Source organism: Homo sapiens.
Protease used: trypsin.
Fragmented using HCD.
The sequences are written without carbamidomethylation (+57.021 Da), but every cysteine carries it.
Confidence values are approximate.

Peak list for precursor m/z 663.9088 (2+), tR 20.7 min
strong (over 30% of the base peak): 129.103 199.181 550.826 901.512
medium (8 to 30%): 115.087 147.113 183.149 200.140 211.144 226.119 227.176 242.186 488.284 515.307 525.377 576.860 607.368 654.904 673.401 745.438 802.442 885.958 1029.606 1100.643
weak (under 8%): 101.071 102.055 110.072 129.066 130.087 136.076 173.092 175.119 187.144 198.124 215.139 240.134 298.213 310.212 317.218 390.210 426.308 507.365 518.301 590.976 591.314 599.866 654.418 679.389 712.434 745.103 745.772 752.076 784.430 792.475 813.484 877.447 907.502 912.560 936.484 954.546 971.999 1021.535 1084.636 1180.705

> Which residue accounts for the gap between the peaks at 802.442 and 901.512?
Delta = 99.070; match: valine (V) (residue mass 99.068).

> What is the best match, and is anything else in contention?
LIAKVEGKGNGIK
Probability: 99%

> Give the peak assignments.
129.103 = y1-H2O | 550.826 = y11(2+) | 199.181 = a2 | 901.512 = y9 | 200.140 = int(AK) | 802.442 = y8 | 227.176 = b2 | 1100.643 = y11 | 515.307 = y10(2+) | 673.401 = y7 | 525.377 = b5 | 147.113 = y1 | 654.904 = prec-H2O(2+) | 607.368 = y12(2+) | 1029.606 = y10 | 488.284 = y5 | 242.186 = y2-H2O | 298.213 = b3 | 130.087 = y1-NH3 | 654.418 = b6 | 426.308 = b4 | 102.055 = immonium E | 1180.705 = b12 | 507.365 = b5-H2O | 784.430 = y8-H2O | 317.218 = y3